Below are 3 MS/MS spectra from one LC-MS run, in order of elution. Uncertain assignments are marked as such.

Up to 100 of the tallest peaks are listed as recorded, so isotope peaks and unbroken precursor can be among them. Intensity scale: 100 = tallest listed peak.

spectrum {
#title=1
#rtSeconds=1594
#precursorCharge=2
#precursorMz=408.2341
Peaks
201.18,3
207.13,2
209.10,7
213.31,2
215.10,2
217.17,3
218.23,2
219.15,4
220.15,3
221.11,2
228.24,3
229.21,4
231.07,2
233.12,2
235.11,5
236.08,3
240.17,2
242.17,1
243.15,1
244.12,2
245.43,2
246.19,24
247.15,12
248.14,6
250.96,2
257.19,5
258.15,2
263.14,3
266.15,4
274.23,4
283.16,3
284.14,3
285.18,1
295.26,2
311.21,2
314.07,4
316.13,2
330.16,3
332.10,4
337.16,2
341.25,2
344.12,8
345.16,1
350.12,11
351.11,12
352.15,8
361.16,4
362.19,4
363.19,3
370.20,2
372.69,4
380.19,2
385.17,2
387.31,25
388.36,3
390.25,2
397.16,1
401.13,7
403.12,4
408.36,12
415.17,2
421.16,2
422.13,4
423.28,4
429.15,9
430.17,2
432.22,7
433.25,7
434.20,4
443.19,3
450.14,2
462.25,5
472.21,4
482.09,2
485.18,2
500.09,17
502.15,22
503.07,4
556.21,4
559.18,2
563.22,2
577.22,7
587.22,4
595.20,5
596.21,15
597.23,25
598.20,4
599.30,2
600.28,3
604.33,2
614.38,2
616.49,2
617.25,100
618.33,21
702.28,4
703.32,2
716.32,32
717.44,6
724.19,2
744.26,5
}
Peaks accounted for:
ion	m/z
y2	274.23
b3	314.07
y3	387.31
y3 isotope	388.36
b4	429.15
b4 isotope	430.17
y4	502.15
y4 isotope	503.07
y5-NH3	600.28
y5	617.25
y5 isotope	618.33
y6	716.32
y6 isotope	717.44
Match: VVDDLVR
Certainty: high
Next best: none close

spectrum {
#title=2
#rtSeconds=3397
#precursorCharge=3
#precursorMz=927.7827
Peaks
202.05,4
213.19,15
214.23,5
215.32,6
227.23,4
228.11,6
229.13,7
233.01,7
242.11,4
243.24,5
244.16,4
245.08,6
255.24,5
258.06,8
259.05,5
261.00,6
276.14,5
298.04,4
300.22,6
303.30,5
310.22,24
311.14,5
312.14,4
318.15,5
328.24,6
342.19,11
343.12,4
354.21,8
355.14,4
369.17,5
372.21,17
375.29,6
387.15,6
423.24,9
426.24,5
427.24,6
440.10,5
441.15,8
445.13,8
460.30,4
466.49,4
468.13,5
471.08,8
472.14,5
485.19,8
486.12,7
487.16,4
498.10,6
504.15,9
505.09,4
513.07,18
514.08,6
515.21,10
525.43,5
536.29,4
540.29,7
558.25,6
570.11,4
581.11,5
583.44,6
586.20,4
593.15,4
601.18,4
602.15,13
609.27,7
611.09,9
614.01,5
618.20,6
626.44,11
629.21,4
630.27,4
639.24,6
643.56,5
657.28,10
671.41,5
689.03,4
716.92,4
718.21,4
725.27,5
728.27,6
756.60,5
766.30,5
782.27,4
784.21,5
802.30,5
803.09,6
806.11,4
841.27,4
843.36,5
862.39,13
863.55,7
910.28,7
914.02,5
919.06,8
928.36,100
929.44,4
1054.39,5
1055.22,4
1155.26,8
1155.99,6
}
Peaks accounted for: nothing assigned
Match: unknown

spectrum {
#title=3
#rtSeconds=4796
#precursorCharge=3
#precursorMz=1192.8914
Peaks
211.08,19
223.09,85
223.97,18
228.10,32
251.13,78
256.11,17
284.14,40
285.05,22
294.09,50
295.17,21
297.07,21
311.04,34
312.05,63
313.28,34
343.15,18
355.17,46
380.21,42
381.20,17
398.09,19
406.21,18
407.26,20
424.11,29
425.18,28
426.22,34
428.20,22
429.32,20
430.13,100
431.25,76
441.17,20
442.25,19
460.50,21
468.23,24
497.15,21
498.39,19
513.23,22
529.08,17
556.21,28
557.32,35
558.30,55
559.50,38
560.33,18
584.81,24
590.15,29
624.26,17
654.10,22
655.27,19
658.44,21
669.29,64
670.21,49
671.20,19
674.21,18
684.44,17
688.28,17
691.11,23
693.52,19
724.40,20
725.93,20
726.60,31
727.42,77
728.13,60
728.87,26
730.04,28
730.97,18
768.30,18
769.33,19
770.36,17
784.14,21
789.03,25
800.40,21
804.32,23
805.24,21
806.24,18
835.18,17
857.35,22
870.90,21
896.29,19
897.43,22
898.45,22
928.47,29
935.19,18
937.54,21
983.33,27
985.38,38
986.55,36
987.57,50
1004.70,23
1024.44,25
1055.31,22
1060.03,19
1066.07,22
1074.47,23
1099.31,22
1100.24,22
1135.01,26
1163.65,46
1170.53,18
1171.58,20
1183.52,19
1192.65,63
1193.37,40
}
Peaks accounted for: nothing assigned
Match: unknown

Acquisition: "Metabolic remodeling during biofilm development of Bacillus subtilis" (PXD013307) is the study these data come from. Source species: Bacillus subtilis subsp. subtilis NCIB 3610 = ATCC 6051 = DSM 10. Sample details: strain: NCIB 3610; material: pellicle biofilm cells; time: 32 h. Digestion protease: trypsin. Method used for fragmentation: HCD. Fragment masses are of low resolution, good to about 0.5 m/z.